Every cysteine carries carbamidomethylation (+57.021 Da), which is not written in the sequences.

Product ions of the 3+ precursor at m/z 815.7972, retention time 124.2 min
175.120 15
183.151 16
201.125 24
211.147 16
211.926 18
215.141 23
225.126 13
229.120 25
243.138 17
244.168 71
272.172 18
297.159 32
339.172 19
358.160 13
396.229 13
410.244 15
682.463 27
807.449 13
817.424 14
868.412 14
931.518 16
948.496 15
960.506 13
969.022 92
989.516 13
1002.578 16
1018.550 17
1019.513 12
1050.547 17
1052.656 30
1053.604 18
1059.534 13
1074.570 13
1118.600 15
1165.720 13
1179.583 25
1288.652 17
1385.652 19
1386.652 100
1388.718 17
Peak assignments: 175.120 is y1 +R; 682.463 is y6; 1052.656 is y9 +QEI; 1165.720 is y10 +L; 969.022 is y16++; 1018.550 is y17++ +V; 211.147 is b2 +LP; 410.244 is b4 +AQ; 960.506 is y16-NH3++; 183.151 is a2; 297.159 is internal PAQ
Peptide call: LPAQVPMEYNHLQEIPIIALR
Certainty: fairly confident, 90%
Modified residues: none
Molecular formula: C112H181N29O30S
Calculated monoisotopic mass: 2444.3250 Da
Explained intensity: 32%
Bond coverage: 7 of 20
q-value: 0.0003
Protein's organism: Homo sapiens
Measured neutral mass: 2444.370 Da
Order not shown by the fragments: L1-P2, A3-Q4, P6-H11, Q13-I15, P16-L20

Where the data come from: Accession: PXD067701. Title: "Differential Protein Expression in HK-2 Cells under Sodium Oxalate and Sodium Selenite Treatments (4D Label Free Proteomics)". Source species: Homo sapiens. Recorded for this sample: strain: HK-2; material: cells. The digest was prepared with trypsin. Spectra were acquired by HCD fragmentation; the instrument was Q Exactive.